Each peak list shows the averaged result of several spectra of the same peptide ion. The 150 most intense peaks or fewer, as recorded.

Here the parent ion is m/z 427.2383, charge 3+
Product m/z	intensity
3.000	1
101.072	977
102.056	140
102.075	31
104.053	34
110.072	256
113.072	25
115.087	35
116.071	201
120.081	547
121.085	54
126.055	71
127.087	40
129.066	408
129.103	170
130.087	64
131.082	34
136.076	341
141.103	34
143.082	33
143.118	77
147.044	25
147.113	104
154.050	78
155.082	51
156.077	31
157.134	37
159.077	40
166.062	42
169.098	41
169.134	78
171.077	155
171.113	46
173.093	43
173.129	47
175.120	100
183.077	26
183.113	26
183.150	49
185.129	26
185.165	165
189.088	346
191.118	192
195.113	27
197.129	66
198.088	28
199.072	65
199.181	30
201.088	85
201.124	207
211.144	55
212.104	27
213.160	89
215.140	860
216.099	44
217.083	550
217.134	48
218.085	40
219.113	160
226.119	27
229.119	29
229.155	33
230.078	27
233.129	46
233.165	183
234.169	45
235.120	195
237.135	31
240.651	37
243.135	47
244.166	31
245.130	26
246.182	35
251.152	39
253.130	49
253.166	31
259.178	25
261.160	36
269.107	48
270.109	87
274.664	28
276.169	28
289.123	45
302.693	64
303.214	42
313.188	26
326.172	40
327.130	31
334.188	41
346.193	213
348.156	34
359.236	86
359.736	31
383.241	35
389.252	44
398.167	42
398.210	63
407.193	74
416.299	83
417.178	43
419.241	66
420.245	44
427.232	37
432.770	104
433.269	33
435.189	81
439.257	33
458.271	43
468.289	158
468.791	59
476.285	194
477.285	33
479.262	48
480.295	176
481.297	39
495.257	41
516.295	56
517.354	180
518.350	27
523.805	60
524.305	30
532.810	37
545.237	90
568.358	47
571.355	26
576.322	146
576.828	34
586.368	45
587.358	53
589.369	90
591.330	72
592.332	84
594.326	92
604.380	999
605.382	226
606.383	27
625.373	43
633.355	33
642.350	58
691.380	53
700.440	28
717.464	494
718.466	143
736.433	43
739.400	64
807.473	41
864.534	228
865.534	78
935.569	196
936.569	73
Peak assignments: y1 = 147.113, y2 = 303.214, y3 = 416.299, y4²⁺ = 259.178, y5 = 604.380, y5²⁺ = 302.693, y6 = 717.464, y6²⁺ = 359.236, y7 = 864.534, y7²⁺ = 432.770, y8 = 935.569, y8²⁺ = 468.289, y9²⁺ = 532.810, y10²⁺ = 576.322, b2 = 129.066, b3 = 216.099, y1-H2O = 129.103, y1-NH3 = 130.087, y5-H2O = 586.368, y5-NH3 = 587.358, y6-NH3 = 700.440, y9-H2O²⁺ = 523.805, b3-H2O = 198.088, b4-H2O = 327.130, b5-H2O = 398.167, b6-H2O = 545.237, a2 = 101.072, EAF internal = 348.156, SEAF internal = 435.189, STLR internal = 458.271, imm. E = 102.056, imm. F = 120.081, a2 iso1 = 102.075, imm. F iso1 = 121.085, y6²⁺ iso1 = 359.736, y7²⁺ iso1 = 433.269, y8²⁺ iso1 = 468.791, y9-H2O²⁺ iso1 = 524.305, y10²⁺ iso1 = 576.828, y5 iso1 = 605.382, y5 iso2 = 606.383, y6 iso1 = 718.466, y7 iso1 = 865.534, y8 iso1 = 936.569
Assignment: GASEAFISTLRK
Confidence: 99%
Runners-up: none close
Modified residues: none
Formula: C56H94N16O18
Share of listed intensity explained: 43%
Taxon: Escherichia coli

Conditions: The biological source of the sample is Escherichia coli. Note that fragmentation was by HCD.